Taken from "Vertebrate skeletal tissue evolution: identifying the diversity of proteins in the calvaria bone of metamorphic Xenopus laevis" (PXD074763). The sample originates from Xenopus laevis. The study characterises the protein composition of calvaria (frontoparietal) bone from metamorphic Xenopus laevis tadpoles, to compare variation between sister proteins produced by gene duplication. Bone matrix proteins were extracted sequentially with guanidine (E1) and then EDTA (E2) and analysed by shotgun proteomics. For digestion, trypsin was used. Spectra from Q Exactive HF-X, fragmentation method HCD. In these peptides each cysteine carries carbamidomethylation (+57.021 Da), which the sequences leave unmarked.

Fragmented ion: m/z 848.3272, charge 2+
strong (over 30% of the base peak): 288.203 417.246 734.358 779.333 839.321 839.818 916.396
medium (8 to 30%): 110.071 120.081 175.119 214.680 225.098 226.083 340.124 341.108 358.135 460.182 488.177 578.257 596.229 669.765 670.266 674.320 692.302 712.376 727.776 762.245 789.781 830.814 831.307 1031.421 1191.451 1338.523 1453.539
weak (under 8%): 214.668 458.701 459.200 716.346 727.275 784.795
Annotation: 110.071: imm(H), 120.081: imm(F), 175.119: y1, 225.098: b2-H2O, 226.083: b2-NH3, 288.203: y2, 340.124: b3-H2O, 341.108: b3-NH3, 358.135: b3, 417.246: y3, 458.701: y7(2+), 459.200: y7(2+) M+1, 488.177: b4-NH3, 596.229: y9(2+), 669.765: y10(2+), 670.266: y10(2+) M+1, 692.302: y5, 727.275: y11(2+), 762.245: b6-H2O, 779.333: y6, 839.321: prec-H2O(2+), 839.818: prec-NH3(2+), 916.396: y7, 1031.421: y8, 1191.451: y9, 1338.523: y10, 1453.539: y11
Putative peptide: QNDFCDHSCDELR (99%)
Chemical formula: C66H98N22O27S2; Monoisotopic mass: 1694.6413 Da; Precursor error: -0.9 ppm; Intensity explained: 78%; Bond coverage: 10 of 12; From protein: Thrombospondin-2 (thbs2.S, A0A974HHB2); Protein's organism: Xenopus laevis; Observed mass: 1694.640 Da; Order not fixed by the main ion series: Q1-N2, C9-D10